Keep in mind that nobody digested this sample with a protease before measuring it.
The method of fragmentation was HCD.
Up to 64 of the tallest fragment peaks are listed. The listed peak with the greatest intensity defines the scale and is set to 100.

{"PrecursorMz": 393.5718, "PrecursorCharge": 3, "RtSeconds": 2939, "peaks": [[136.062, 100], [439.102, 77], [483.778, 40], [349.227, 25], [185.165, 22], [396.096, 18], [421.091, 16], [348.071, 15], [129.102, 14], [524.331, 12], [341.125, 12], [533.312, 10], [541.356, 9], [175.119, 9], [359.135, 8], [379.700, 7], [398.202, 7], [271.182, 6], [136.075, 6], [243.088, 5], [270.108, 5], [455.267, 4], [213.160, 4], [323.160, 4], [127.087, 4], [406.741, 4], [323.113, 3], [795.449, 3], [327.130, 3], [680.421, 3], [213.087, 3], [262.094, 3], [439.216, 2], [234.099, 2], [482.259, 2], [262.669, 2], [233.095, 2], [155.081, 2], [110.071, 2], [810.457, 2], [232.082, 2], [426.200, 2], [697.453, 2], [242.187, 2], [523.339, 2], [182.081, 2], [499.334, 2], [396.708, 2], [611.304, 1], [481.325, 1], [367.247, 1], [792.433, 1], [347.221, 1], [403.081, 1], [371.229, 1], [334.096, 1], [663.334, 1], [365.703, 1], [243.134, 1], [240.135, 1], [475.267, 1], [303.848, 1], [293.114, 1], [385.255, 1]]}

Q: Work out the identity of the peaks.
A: y1 (175.119); a2 (185.165); b2 (213.160); a3 (242.187); y4-NH3++ (262.669); int(GPD) (270.108); y4++ (271.182); y8+++ (303.848); int(GPDG) (327.130); y6++ (349.227); int(PLR) (367.247); y7++ (406.741); y8++ (455.267); y9-NH3++ (475.267); b5 (482.259); y9++ (483.778); y4-NH3 (524.331); y10++ (533.312); y4 (541.356); y6-NH3 (680.421); y6 (697.453); y7-NH3 (795.449)

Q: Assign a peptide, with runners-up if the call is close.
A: LVGPDGVPLRR (confidence 99%)